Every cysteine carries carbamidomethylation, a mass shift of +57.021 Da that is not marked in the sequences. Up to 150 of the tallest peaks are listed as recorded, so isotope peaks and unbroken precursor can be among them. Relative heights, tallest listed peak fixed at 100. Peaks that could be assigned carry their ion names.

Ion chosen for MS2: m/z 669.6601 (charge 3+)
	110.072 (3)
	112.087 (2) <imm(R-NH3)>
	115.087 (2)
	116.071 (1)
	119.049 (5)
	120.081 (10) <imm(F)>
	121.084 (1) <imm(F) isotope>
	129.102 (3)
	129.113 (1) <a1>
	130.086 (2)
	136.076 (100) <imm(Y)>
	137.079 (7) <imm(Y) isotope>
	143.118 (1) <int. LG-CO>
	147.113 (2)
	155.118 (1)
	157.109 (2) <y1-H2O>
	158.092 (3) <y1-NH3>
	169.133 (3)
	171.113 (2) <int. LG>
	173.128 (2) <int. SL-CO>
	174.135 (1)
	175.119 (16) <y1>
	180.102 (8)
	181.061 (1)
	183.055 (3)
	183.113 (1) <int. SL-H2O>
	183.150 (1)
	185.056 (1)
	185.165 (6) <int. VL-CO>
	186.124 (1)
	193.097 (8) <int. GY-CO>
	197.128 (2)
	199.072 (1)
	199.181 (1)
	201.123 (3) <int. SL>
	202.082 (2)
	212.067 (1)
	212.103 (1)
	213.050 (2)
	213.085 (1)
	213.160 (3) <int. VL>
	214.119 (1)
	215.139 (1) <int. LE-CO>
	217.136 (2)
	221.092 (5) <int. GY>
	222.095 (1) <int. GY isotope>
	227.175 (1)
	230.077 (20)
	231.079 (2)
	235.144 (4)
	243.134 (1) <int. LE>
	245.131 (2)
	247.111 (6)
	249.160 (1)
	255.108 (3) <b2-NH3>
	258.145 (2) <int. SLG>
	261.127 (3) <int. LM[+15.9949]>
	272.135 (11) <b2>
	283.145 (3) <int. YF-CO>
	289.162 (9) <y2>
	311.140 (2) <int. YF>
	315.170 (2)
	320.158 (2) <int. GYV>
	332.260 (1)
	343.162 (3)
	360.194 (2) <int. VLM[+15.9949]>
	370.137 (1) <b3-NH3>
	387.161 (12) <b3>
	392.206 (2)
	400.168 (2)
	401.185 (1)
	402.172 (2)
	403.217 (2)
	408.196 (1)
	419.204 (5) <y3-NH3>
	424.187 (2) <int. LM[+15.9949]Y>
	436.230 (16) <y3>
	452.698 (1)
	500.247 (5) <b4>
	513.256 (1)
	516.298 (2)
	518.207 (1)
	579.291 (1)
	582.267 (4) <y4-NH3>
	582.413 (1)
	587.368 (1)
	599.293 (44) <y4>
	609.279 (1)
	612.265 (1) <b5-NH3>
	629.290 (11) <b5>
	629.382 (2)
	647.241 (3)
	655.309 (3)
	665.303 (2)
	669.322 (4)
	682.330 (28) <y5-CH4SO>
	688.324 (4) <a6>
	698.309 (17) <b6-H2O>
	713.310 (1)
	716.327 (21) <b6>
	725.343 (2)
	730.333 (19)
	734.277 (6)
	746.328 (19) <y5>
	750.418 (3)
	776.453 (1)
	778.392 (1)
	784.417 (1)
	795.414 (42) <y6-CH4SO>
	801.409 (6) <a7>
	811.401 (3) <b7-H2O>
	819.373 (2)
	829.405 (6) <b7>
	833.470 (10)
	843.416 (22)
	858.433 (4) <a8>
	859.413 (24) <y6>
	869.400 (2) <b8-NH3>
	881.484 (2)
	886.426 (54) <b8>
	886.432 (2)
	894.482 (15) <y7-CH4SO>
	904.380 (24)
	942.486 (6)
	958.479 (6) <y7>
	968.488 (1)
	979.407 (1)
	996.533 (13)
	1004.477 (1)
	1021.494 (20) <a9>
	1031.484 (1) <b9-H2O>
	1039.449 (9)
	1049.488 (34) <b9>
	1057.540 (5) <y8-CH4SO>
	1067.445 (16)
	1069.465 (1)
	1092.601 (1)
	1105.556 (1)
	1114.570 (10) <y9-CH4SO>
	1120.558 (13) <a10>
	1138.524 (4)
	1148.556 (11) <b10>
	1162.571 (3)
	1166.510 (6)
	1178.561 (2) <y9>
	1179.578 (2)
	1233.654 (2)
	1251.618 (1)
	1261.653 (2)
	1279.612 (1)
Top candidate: RDDLESLGYVLM[+15.9949]YFNR 99%
Monoisotopic mass: 2005.9568 Da
Error: +0.9 ppm
Explained intensity: 69%

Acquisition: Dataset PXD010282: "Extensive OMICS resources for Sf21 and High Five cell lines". The study's record names Spodoptera frugiperda and Trichoplusia ni. Cleavage enzyme: trypsin. Note that fragments of known charge are reported as if singly charged.